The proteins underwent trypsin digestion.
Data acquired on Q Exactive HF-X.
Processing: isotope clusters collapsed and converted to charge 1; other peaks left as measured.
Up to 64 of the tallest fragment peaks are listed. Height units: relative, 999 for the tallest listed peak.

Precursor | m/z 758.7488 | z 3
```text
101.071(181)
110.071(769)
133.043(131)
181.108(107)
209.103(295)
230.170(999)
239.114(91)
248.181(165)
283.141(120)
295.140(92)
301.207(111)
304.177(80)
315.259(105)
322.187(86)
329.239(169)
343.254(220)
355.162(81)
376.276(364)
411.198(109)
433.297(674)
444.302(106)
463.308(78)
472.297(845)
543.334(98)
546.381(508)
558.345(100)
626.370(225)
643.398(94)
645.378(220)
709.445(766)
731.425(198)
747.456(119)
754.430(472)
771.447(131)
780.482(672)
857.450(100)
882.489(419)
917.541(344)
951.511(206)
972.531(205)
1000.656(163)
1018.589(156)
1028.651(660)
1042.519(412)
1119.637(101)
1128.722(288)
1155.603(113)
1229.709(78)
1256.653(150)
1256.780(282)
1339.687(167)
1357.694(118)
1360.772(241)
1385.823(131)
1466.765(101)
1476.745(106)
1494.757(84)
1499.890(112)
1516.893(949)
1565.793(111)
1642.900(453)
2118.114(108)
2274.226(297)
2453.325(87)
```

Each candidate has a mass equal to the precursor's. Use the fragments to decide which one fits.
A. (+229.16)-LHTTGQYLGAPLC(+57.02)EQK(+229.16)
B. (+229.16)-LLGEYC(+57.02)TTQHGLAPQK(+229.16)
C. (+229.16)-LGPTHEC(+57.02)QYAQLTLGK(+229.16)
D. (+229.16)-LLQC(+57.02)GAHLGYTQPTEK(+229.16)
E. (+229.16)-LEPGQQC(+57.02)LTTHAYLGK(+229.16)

E ((+229.16)-LEPGQQC(+57.02)LTTHAYLGK(+229.16)). Per candidate, the matched b and y ions number 2 for A, 2 for B, 4 for C, 2 for D and 19 for E.

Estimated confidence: confident
Fragment assignments: 101.071 = imm Q, 110.071 = imm H, 133.043 = imm C(cam), 181.108 = int HA-CO, 209.103 = int HA, 230.170 = tag ion, 239.114 = int TH, 283.141 = int PGQ, 315.259 = a(1), 343.254 = b(1), 376.276 = y(1), 411.198 = int PGQQ, 433.297 = y(2), 444.302 = a(2), 472.297 = b(2), 546.381 = y(3), 626.370 = b(4), 709.445 = y(4), 754.430 = b(5), 780.482 = y(5), 882.489 = b(6), 917.541 = y(6), 1018.589 = y(7), 1042.519 = b(7), 1119.637 = y(8), 1155.603 = b(8), 1256.653 = b(9), 1339.687 = b(10)-H2O, 1357.694 = b(10), 1466.765 = a(11), 1476.745 = b(11)-H2O, 1494.757 = b(11), 1565.793 = b(12), 2274.226 = parent